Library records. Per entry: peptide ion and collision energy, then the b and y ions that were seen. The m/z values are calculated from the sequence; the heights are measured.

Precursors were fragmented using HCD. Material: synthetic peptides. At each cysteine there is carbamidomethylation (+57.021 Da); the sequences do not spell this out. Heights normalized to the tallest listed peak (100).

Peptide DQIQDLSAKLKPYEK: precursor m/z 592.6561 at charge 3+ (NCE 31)
147.113	13	y1
244.093	91	b2
276.155	4	y2
357.177	19	b3
439.219	2	y3
488.795	2	y8^2+
500.259	1	b9^2+
532.311	11	y9^2+
536.271	30	y4
588.853	20	y10^2+
646.366	41	y11^2+
664.366	8	y5
669.375	2	b12^2+
710.396	78	y12^2+
750.906	1	b13^2+
766.938	100	y13^2+
777.451	9	y6
905.545	6	y7
976.583	5	y8
1063.615	9	y9
1176.699	2	y10
1291.726	6	y11

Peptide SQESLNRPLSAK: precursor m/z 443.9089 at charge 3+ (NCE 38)
147.113	100	y1
216.098	59	b2
218.150	42	y2
305.182	41	y3
336.214	3	y6^2+
345.140	5	b3
393.235	17	y7^2+
418.266	7	y4
449.777	17	y8^2+
493.293	30	y9^2+
515.319	30	y5
557.814	11	y10^2+
671.420	10	y6
785.463	38	y7
898.547	16	y8
985.579	15	y9
1114.621	1	y10

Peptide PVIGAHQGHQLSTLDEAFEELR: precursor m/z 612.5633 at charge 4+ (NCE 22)
175.119	1	y1
197.128	1	b2
288.203	2	y2
347.182	6	y5^2+
382.701	2	y6^2+
409.219	1	b12^3+
417.246	3	y3
442.902	1	b13^3+
504.735	1	y8^2+
518.939	6	b15^3+
546.288	9	y4
561.953	8	b16^3+
569.809	2	b11^2+
585.632	6	b17^3+
613.325	100	b12^2+
663.849	3	b13^2+
693.357	12	y5
720.391	3	b14^2+
764.394	5	y6
777.905	6	b15^2+
842.426	9	b16^2+
877.945	9	b17^2+
893.436	1	y7
1008.463	1	y8

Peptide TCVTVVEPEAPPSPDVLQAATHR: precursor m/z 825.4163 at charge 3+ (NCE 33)
175.119	6	y1
262.086	23	b2
361.154	9	b3
413.226	3	y3
462.202	8	b4
484.263	3	y4
554.299	4	y10^2+
555.300	4	y5
561.270	5	b5
597.815	3	y11^2+
646.341	6	y12^2+
660.339	2	b6
683.358	4	y6
694.868	100	y13^2+
730.386	7	y14^2+
789.381	2	b7
796.442	5	y7
843.434	19	y16^2+
895.511	6	y8
907.955	1	y17^2+
1107.591	12	y10
1194.623	4	y11
1291.675	16	y12
1388.728	22	y13
1459.765	2	y14

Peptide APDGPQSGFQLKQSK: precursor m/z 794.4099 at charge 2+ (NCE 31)
147.113	5	y1
169.097	10	b2
234.145	23	y2
284.124	13	b3
341.146	12	b4
362.203	31	y3
438.198	1	b5
490.298	25	y4
566.257	11	b6
603.382	16	y5
624.341	25	y11^2+
652.852	100	y12^2+
677.841	15	b13^2+
710.365	25	y13^2+
721.357	11	b14^2+
731.441	10	y6
758.891	83	y14^2+
857.379	7	b9
878.509	7	y7
935.531	28	y8
985.437	11	b10
1022.563	32	y9
1098.521	18	b11
1150.621	5	y10
1226.616	15	b12
1247.674	16	y11
1304.696	13	y12
1354.675	7	b13
1419.723	16	y13
1441.707	1	b14